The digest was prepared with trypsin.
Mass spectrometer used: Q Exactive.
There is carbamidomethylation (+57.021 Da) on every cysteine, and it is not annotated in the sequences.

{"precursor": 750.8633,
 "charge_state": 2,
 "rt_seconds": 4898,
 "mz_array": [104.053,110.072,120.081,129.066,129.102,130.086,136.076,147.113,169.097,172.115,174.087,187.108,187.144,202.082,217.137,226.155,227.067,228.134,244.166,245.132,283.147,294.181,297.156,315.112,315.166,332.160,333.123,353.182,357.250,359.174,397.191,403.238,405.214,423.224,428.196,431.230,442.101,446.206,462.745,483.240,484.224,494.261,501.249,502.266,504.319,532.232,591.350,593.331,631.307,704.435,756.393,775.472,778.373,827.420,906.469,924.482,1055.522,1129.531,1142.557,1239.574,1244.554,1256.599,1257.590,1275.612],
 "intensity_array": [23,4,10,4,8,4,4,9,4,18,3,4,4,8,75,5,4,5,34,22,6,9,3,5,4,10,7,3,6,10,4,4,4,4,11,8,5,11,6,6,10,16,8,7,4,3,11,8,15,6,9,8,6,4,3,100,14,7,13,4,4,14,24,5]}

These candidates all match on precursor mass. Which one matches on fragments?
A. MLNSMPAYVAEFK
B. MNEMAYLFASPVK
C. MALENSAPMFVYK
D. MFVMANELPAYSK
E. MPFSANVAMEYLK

Candidate A, MLNSMPAYVAEFK. Matched b and y ions: 14 for A, 1 for B, 1 for C, 1 for D and 1 for E.

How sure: 0.99
Fragment annotation:
- immonium M, 104.05
- immonium F, 120.08
- y1-H2O, 129.10
- y1-NH3, 130.09
- immonium Y, 136.08
- y1, 147.11
- internal-PA, 169.10
- internal-NS-CO, 174.09
- internal-NS, 202.08
- a2, 217.14
- internal-LN, 228.13
- b2, 245.13
- y2, 294.18
- internal-LNS-H2O, 297.16
- internal-NSM-H2O, 315.11
- internal-LNS, 315.17
- internal-PAY, 332.16
- internal-NSM, 333.12
- b3, 359.17
- y3-H2O, 405.21
- y3, 423.22
- b4-H2O, 428.20
- internal-PAYV, 431.23
- b4, 446.21
- y8++, 462.75
- y4, 494.26
- internal-PAYVA, 502.27
- y5, 593.33
- internal-PAYVAE, 631.31
- y6, 756.39
- y8-H2O, 906.47
- y8, 924.48
- y9, 1055.52
- y10, 1142.56
- y11-NH3, 1239.57
- y11, 1256.60